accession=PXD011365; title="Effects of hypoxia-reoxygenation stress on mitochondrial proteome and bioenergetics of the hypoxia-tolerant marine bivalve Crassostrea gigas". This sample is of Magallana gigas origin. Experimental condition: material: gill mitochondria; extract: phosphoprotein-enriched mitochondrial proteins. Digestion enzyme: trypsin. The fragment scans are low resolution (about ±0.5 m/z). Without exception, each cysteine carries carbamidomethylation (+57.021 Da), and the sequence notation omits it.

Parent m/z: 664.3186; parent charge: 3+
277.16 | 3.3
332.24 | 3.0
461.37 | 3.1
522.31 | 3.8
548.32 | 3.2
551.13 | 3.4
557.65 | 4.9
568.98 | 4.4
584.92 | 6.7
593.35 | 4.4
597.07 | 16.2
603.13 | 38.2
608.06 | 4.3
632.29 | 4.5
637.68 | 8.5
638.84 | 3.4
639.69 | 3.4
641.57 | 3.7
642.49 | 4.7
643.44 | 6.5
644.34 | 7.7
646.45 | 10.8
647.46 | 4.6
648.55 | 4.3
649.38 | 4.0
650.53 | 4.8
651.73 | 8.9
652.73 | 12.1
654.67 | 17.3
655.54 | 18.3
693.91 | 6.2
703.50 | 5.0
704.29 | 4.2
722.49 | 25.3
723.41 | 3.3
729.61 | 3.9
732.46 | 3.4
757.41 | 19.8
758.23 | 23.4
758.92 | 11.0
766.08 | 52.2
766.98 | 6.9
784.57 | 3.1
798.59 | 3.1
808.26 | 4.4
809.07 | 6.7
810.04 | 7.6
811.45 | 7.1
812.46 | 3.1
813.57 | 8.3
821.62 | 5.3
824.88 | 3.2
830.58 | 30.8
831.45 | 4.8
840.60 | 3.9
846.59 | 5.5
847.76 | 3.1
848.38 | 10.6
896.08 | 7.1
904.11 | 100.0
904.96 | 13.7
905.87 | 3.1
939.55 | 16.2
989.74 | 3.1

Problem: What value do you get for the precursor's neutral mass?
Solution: The expression (m/z − 1.00728) × 3 evaluates to 1989.934 Da.

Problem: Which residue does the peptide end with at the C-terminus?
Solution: Arginine, written R.

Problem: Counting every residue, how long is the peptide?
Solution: Residues: 18.

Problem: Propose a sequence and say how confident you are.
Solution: LAFESGSMTTHWPSQGVR (99%)

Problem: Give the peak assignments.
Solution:
y6	643.44
y10^2+	584.92
y11^2+ +M	650.53
y12^2+ +S	693.91
y13^2+ +G	722.49
y14^2+ +S	766.08
y15^2+ +E	830.58
y16^2+ +F	904.11
y16^3+	603.13
y17^2+ +A	939.55
b3 +LAF	332.24
b4 +E	461.37
b5 +S	548.32
y7-18	811.45

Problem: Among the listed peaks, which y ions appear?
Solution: y6, y10, y11, y12, y13, y14, y15, y16 and y17.

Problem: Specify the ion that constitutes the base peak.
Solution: The peak at m/z 904.11 is y16^2+: the last 16 residues (FESGSMTTHWPSQGVR), charge 2+.

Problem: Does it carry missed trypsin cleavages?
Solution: None present.